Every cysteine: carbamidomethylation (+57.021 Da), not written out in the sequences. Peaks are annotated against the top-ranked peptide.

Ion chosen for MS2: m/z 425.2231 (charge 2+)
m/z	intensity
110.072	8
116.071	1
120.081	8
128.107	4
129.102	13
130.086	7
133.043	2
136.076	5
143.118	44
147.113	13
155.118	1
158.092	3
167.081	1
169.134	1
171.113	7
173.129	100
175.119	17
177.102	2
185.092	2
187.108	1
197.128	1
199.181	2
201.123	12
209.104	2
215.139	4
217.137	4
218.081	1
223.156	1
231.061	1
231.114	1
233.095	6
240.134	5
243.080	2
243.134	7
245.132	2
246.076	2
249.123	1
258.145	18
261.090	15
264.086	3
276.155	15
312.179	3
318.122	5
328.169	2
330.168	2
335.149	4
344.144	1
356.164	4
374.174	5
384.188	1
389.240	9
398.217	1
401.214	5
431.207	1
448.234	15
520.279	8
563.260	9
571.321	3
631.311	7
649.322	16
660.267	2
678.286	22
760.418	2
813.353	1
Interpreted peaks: 147.11 y_1 | 276.16 y_2 | 389.24 y_3 | 520.28 y_4 | 649.32 y_5 | 201.12 b_2 | 330.17 b_3 | 129.10 y_1-H2O | 130.09 y_1-NH3 | 258.15 y_2-H2O | 631.31 y_5-H2O | 173.13 a_2 | 215.14 int. LE-CO | 217.14 int. MI-CO | 233.10 int. EM-CO | 243.08 int. EM-H2O | 243.13 int. LE | 245.13 int. MI | 261.09 int. EM | 356.16 int. LEM-H2O | 374.17 int. LEM
Likeliest peptide: SLEMIEK 95%
Error: +0.3 ppm; Intensity explained: 57%

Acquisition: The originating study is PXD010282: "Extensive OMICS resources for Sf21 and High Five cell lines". The study covers Spodoptera frugiperda and Trichoplusia ni. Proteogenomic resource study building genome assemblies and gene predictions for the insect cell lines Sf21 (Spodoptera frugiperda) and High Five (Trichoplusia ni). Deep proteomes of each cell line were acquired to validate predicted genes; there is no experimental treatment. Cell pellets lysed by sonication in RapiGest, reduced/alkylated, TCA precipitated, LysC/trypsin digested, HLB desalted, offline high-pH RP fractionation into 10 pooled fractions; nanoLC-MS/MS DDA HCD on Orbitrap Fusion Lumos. For digestion, trypsin was used. Note that fragments of known charge are reported as if singly charged.